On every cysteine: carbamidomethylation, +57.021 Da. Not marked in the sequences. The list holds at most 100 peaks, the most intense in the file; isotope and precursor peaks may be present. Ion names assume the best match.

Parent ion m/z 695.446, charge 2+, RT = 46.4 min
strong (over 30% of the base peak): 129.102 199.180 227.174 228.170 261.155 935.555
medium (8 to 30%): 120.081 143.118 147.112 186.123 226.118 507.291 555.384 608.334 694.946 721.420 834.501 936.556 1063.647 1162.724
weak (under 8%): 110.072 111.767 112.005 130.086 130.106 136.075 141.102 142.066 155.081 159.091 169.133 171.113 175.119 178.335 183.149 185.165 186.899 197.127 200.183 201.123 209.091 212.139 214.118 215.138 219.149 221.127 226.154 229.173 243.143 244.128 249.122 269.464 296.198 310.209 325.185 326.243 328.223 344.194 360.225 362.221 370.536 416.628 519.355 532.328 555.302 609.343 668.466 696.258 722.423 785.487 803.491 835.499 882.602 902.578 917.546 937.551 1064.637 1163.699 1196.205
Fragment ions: 129.10 -> y1-H2O; 935.56 -> y8; 261.16 -> y2; 936.56 -> y8 13C; 608.33 -> y5; 1063.65 -> y9; 721.42 -> y6; 120.08 -> F immonium; 834.50 -> y7; 507.29 -> y4; 147.11 -> y1; 130.09 -> y1-NH3; 835.50 -> y7 13C; 244.13 -> y2-NH3; 532.33 -> y9++; 360.23 -> y3; 917.55 -> y8-H2O; 722.42 -> y6 13C; 310.21 -> b3-NH3; 937.55 -> y8 13C2; 328.22 -> int. TLI; 243.14 -> y2-H2O; 130.11 -> y1-H2O 13C
Call: VVKKTLITFVNK (0.85); else VKVKTLITFVNK (0.05)
Calculated monoisotopic mass: 1388.8755 Da | Protein: Alpha-parvin (PARVA, Q9NVD7) | Position in protein: 263-274 | Neutral mass: 1388.877 Da | Order not fixed by the main ion series: V1-K3

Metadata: Sample organism: Homo sapiens. The peptide ions were fragmented by HCD.